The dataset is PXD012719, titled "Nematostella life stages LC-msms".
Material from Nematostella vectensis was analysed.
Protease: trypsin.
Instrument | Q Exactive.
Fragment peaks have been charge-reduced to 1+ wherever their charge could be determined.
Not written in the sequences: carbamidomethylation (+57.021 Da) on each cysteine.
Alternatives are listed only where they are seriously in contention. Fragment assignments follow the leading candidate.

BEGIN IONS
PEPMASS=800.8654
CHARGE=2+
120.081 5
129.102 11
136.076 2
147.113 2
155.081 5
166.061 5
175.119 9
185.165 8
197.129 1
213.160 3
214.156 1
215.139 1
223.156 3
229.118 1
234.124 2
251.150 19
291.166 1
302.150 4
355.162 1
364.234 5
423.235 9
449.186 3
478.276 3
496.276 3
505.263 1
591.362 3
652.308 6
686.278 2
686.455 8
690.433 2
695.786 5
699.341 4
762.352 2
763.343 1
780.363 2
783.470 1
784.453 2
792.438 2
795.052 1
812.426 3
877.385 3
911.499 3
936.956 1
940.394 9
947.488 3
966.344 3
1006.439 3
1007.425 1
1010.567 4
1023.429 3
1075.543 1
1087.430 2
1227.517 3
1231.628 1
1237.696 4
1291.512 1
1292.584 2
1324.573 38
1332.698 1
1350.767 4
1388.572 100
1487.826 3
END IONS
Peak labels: 175.119 = y1 +R, 423.235 = y3 +FT, 652.308 = y6 +GGD, 780.363 = y7 +Q, 940.394 = y8 +C, 1087.430 = y9 +M(+15.99), 1291.512 = y11 +GF, 1388.572 = y12 +P, 213.160 = b2 +VI, 1006.439 = b9, 762.352 = y7-H2O, 763.343 = y7-NH3, 1023.429 = y9-CH4SO, 1227.517 = y11-CH4SO, 1324.573 = y12-CH4SO, 686.278 = y12-NH3++, 185.165 = a2, 155.081 = int PG, 302.150 = int PGF, 449.186 = int PGFM(+15.99), 120.081 = F immonium
Possible identities:
1. VIPGFM(+15.99)CQGGDFTR: near certain
Modifications: oxidation on M6; Elemental formula: C69H105N19O21S2; Calculated mass: 1599.7174 Da; Precursor error: -0.7 ppm; Matched intensity: 62%; Protein: Peptidyl-prolyl cis-trans isomerase (NEMVEDRAFT_v1g237586, A7SXN2); Protein's organism: Nematostella vectensis; Neutral mass: 1599.716 Da; Order not shown by the fragments: V1-I2, G4-F5, G10-D11, F12-T13